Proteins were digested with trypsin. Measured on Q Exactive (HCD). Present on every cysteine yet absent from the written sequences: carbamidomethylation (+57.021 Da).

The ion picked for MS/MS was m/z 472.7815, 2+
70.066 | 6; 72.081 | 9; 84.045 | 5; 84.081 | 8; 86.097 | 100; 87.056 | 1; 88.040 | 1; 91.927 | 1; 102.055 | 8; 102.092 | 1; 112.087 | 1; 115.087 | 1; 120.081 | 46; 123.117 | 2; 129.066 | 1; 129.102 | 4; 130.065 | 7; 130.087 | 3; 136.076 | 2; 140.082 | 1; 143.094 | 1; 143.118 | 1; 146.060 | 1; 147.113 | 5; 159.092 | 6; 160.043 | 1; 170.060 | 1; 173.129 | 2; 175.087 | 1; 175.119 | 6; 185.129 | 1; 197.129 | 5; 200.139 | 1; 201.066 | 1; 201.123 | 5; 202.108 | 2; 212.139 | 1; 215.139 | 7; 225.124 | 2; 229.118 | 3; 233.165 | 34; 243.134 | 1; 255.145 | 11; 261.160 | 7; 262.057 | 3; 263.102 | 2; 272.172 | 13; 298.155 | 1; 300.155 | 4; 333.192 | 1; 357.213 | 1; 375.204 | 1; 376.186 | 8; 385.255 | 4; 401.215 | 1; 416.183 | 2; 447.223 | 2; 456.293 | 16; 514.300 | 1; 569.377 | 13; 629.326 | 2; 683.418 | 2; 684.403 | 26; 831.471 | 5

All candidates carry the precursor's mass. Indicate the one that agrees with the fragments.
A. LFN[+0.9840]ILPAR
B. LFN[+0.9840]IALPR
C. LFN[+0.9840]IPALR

Final answer: B, LFN[+0.9840]IALPR.

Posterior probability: 99%
Annotation:
| m/z | ion |
|---|---|
| 70.066 | immonium P |
| 86.097 | immonium L/I |
| 112.087 | immonium R-NH3 |
| 120.081 | immonium F |
| 175.119 | y(1) |
| 185.129 | IA internal |
| 201.123 | N[+0.9840]I-CO internal |
| 229.118 | N[+0.9840]I internal |
| 233.165 | a(2) |
| 255.145 | y(2)-NH3 |
| 261.160 | b(2) |
| 263.102 | FN[+0.9840] internal |
| 272.172 | y(2) |
| 300.155 | N[+0.9840]IA internal |
| 376.186 | b(3) |
| 385.255 | y(3) |
| 447.223 | FN[+0.9840]IA internal |
| 456.293 | y(4) |
| 569.377 | y(5) |
| 684.403 | y(6) |
| 831.471 | y(7) |